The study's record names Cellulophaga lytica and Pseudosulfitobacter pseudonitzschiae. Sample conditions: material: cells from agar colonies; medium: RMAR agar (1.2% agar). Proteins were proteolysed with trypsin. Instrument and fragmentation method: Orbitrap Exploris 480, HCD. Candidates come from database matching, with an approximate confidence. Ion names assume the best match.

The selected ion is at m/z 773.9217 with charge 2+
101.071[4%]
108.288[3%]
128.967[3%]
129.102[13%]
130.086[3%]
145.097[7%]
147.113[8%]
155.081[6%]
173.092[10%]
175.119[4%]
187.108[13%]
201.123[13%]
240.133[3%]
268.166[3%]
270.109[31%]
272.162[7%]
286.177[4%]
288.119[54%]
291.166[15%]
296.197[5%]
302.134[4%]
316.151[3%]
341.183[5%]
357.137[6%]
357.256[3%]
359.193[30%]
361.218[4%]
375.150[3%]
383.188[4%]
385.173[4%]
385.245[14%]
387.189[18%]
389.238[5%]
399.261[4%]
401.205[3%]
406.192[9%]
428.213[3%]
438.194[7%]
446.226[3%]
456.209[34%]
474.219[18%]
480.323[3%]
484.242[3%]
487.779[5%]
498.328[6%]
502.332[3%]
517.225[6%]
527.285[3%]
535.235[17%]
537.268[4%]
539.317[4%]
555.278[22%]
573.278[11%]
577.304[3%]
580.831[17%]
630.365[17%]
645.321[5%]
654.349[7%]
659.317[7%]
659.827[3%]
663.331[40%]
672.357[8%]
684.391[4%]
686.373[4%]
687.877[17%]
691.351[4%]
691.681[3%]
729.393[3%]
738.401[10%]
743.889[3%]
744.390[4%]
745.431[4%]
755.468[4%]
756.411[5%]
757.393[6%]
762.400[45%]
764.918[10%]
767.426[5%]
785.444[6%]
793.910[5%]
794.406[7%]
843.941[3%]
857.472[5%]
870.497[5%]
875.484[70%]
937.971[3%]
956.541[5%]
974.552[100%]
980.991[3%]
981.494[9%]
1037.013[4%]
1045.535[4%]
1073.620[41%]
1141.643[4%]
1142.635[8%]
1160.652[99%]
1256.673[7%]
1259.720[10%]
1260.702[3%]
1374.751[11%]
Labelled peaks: 147.113 is y1, 291.166 is y3, 406.192 is y4, 535.235 is y5, 663.331 is y6, 762.400 is y7, 875.484 is y8, 974.552 is y9, 487.779 is y9++, 1073.620 is y10, 1160.652 is y11, 580.831 is y11++, 1259.720 is y12, 630.365 is y12++, 1374.751 is y13, 687.877 is y13++, 738.401 is y14++, 173.092 is b2, 288.119 is b3, 387.189 is b4, 474.219 is b5, 672.357 is b7, 785.444 is b8, 1141.643 is b11, 1256.673 is b12, 129.102 is y1-H2O, 130.086 is y1-NH3, 517.225 is y5-H2O, 645.321 is y6-H2O, 744.390 is y7-H2O, 857.472 is y8-H2O, 956.541 is y9-H2O, 1142.635 is y11-H2O, 729.393 is y14-H2O++, 155.081 is b2-H2O, 270.109 is b3-H2O, 456.209 is b5-H2O, 555.278 is b6-H2O, 654.349 is b7-H2O, 767.426 is b8-H2O, 145.097 is a2, 359.193 is a4, 446.226 is a5, 764.918 is parent-H2O++, 187.108 is internal VS, 268.166 is internal VSV-H2O, 286.177 is internal VSV, 302.134 is internal DVS, 316.151 is internal TDV, 385.245 is internal VSVV, 399.261 is internal SVVL, 401.205 is internal DVSV
Proposed peptide: ATDVSVVLVKEDGSK [very high, 99%]
Elemental formula: C66H115N17O25; Theoretical neutral mass: 1545.8250 Da; Share of listed intensity explained: 81%; Organism: Cellulophaga lytica; Measured neutral mass: 1545.829 Da; Order not shown by the fragments: G13-S14